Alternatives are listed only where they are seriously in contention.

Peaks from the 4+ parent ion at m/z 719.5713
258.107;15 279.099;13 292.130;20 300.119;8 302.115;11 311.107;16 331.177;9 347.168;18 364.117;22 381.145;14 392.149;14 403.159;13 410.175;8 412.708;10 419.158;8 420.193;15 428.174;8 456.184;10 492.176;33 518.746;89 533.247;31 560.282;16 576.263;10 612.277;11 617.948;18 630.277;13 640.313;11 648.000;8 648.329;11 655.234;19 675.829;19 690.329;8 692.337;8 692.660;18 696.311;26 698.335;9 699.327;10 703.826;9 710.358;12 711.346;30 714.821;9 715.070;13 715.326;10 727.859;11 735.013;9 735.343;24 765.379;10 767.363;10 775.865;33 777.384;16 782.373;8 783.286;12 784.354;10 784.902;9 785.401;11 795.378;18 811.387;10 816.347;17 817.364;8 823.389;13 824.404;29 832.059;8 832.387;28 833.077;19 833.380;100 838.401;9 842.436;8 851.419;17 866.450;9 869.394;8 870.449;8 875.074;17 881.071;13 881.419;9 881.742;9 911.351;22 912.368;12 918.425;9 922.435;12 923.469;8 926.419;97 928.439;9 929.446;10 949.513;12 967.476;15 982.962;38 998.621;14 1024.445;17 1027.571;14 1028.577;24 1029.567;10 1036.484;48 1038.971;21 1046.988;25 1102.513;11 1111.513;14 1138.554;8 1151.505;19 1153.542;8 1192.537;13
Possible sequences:
1. SM[+15.9949]EQYQQLWDEAAKDPDKYWGDR	firm, 99%
Elemental formula: C126H179N33O43S
Calculated monoisotopic mass: 2874.2555 Da
Bond coverage: 18 of 22
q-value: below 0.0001
Stretches of unproven order: S1-M2, P16-D17, G21-R23
Ion assignments: {"347.168": "y3 +GDR", "533.247": "y4 +W", "696.311": "y5 +Y", "824.404": "y6 +K", "412.708": "y6^2+", "1036.484": "y8 +PD", "518.746": "y8^2+", "1151.505": "y9 +D", "576.263": "y9^2+", "640.313": "y10^2+ +K", "675.829": "y11^2+ +A", "711.346": "y12^2+ +A", "775.865": "y13^2+ +E", "833.380": "y14^2+ +D", "926.419": "y15^2+ +W", "617.948": "y15^3+", "982.962": "y16^2+ +L", "1046.988": "y17^2+ +Q", "698.335": "y17^3+", "1192.537": "y19^2+ +YQ", "795.378": "y19^3+", "881.071": "y21^3+ +EQ", "364.117": "b3 +SM[+15.9949]E", "492.176": "b4 +Q", "655.234": "b5 +Y", "911.351": "b7 +QQ", "1024.445": "b8 +L", "767.363": "y13-NH3^2+", "1102.513": "y18-NH3^2+", "300.119": "b3-CH4SO", "428.174": "b4-CH4SO", "715.070": "precursor-H2O^4+", "258.107": "EQ internal", "292.130": "QY internal", "302.115": "WD internal", "690.329": "PDKYW internal", "715.326": "precursor-H2O^4+ M+1"}

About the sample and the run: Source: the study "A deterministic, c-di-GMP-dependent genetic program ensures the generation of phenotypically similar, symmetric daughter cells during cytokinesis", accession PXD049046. Sample species: Myxococcus xanthus. Sample conditions: material: cells; treatment: biotin 100 µM and cephalexin 35 µg/ml; time: 4 h; medium: 1% CTT liquid medium; extract: streptavidin enrichment of biotinylated proteins, on-bead tryptic digest. Proteins were digested with trypsin. Instrument used: Orbitrap Exploris 480. Fragmentation used: HCD.